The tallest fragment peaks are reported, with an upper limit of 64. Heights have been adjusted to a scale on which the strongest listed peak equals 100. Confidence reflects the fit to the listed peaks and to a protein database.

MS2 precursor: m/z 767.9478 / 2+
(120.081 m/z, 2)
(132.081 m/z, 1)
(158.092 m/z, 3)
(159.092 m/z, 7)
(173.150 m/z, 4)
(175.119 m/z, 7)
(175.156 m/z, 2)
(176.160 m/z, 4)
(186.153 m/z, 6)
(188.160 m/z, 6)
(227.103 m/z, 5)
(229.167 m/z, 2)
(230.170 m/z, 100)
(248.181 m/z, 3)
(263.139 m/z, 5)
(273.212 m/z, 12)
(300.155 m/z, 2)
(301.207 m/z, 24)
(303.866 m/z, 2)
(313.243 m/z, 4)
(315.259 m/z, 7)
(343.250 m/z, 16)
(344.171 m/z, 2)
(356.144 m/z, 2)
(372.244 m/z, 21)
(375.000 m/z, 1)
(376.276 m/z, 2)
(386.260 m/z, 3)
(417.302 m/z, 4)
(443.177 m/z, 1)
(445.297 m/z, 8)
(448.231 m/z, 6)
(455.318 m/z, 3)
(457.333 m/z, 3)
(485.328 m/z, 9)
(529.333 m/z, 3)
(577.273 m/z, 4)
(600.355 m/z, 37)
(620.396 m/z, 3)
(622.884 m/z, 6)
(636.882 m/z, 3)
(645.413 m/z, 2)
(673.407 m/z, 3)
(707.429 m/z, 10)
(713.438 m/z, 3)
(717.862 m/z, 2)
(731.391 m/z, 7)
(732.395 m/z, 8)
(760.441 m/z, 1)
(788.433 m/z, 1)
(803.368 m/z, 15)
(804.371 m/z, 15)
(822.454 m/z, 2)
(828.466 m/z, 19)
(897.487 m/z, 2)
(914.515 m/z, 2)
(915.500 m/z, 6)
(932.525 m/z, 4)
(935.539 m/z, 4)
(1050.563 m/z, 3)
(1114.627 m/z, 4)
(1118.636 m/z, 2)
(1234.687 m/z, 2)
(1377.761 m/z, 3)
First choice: [+229.1629]-AALDIDSK[+229.1629]PF
Certainty: high, 99%
Calculated monoisotopic mass: 1533.8808 Da | Precursor mass error: +0.1 ppm | Explained intensity: 59% | Bond coverage: 8 of 9 | Protein match: Pyruvate kinase (A0A289YCF0) | Protein positions: 22-31 | Peptide ends: one end was not made by the enzyme | Stretches of unproven order: P9-F10
Peak annotations: 263.139 -> y2 | 620.396 -> y3 | 707.429 -> y4 | 822.454 -> y5 | 935.539 -> y6 | 1050.563 -> y7 | 1234.687 -> y9 | 301.207 -> b1 | 372.244 -> b2 | 485.328 -> b3 | 600.355 -> b4 | 713.438 -> b5 | 828.466 -> b6 | 915.500 -> b7 | 636.882 -> b8++ | 897.487 -> b7-H2O | 273.212 -> a1 | 457.333 -> a3 | 300.155 -> internal ALD | 673.407 -> internal IDSK[+229.1629] | 120.081 -> imm(F) | 230.170 -> cleaved tag

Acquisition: Sample: Eulimnogammarus verrucosus. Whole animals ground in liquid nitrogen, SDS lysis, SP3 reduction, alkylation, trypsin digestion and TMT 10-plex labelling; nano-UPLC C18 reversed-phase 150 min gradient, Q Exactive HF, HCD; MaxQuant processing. The digesting enzyme was trypsin. Run on Q Exactive HF. These are deconvoluted peaks, so an ion of higher charge, the precursor included, can appear at its 1+ m/z.